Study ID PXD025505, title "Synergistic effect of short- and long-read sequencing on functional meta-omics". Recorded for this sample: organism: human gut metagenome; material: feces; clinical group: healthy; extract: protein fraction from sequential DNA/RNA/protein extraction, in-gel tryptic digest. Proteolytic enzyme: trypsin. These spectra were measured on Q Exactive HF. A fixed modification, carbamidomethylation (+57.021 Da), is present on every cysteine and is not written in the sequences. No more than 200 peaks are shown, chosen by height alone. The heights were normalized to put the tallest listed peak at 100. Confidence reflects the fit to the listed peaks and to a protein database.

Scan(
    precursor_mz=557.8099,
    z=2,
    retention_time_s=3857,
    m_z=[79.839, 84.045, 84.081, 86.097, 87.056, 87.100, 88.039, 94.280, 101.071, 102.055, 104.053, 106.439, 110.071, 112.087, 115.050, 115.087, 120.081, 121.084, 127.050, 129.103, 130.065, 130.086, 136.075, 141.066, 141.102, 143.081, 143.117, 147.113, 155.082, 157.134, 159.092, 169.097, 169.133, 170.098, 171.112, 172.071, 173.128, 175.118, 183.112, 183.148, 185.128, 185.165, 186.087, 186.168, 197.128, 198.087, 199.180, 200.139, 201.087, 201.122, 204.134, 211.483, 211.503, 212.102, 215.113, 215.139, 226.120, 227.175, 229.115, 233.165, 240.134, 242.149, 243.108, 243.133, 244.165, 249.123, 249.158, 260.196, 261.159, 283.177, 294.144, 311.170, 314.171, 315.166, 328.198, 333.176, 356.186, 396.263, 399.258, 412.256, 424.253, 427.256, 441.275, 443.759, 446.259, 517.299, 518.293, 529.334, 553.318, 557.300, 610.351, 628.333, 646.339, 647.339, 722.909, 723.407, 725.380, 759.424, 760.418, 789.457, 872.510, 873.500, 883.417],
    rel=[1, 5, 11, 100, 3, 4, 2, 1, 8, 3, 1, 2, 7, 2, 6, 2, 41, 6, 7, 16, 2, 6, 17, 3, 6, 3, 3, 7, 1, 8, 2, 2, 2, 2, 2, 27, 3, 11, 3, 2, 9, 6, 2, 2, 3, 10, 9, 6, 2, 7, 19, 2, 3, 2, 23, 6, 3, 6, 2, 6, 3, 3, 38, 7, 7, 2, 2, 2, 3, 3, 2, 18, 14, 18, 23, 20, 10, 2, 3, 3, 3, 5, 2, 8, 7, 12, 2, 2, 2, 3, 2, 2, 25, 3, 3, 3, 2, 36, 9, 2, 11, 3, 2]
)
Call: GGGALLEAIEGK (confidence 99%)
Mods: none
Backbone bonds with an ion: 10 of 11
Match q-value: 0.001
Measured neutral mass: 1113.605 Da
Specificity: one end was not made by the enzyme
Interpreted peaks: [(86.097, "imm. L/I"), (243.108, "b4"), (759.424, "y7"), (172.071, "b3"), (646.339, "y6"), (215.113, "a4"), (333.176, "y3"), (204.134, "y2"), (315.166, "y3-H2O"), (129.103, "y1-H2O"), (314.171, "int LEA"), (517.299, "y5"), (872.510, "y8"), (84.081, "imm. K-NH3"), (185.128, "int AL"), (199.180, "int LL-CO"), (157.134, "int AL-CO"), (147.113, "y1"), (243.133, "int LE"), (446.259, "y4"), (215.139, "int LE-CO"), (227.175, "int LL"), (115.050, "b2"), (130.086, "y1-NH3"), (84.045, "imm. E-H2O"), (427.256, "int ALLE"), (87.100, "imm. L/I iso1"), (647.339, "y6 iso1"), (102.055, "imm. E"), (87.056, "a2"), (242.149, "int GAL"), (628.333, "y6-H2O"), (201.087, "int EA"), (186.087, "int GGA")]